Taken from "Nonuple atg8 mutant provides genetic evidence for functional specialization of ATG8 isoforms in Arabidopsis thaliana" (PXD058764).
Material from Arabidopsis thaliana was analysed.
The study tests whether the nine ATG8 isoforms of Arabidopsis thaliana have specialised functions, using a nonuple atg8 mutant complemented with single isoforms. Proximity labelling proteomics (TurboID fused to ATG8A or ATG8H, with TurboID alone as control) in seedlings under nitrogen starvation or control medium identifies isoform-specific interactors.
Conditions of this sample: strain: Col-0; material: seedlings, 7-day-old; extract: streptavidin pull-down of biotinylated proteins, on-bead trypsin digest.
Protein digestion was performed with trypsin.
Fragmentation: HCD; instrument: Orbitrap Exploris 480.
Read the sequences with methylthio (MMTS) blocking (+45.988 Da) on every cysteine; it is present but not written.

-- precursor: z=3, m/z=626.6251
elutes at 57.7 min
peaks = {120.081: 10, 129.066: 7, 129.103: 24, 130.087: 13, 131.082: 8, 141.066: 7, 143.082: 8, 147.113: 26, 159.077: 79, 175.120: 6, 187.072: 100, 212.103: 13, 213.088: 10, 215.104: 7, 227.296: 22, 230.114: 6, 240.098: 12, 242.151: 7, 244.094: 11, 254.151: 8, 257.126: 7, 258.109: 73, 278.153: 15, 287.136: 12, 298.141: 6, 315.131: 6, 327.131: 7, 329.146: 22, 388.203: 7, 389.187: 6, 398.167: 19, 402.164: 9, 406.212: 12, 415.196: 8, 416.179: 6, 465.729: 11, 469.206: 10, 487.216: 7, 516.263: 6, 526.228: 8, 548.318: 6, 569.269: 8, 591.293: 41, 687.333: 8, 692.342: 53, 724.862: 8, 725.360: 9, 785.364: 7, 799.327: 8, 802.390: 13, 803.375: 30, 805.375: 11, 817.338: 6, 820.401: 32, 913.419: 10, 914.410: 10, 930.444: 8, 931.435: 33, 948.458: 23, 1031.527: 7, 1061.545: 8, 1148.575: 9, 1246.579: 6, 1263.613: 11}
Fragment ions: y1 = 147.113, y2 = 278.153, y3 = 406.212, y5 = 591.293, y6 = 692.342, y7 = 820.401, y8 = 948.458, y9 = 1061.545, y10 = 1148.575, y11 = 1263.613, b2 = 187.072, b3 = 258.109, b4 = 329.146, b5 = 416.179, b6 = 487.216, b9 = 817.338, y1-H2O = 129.103, y1-NH3 = 130.087, y3-H2O = 388.203, y3-NH3 = 389.187, y4-H2O = 516.263, y7-H2O = 802.390, y7-NH3 = 803.375, y8-H2O = 930.444, y8-NH3 = 931.435, y8-H2O 2+ = 465.729, y11-NH3 = 1246.579, y12-H2O 2+ = 687.333, b3-H2O = 240.098, b5-H2O = 398.167, b6-H2O = 469.206, b9-H2O = 799.327, a2 = 159.077, a3 = 230.114, internal AA = 143.082, internal LQ = 242.151, internal QD = 244.094, internal QQ = 257.126, internal SAQ = 287.136, internal AQD = 315.131, internal SAQD = 402.164, internal QQTG = 415.196
Assignment: DAAASAQDSLQQTGQQMK (99%)
Cleavages seen: 15 of 17; Neutral mass: 1876.853 Da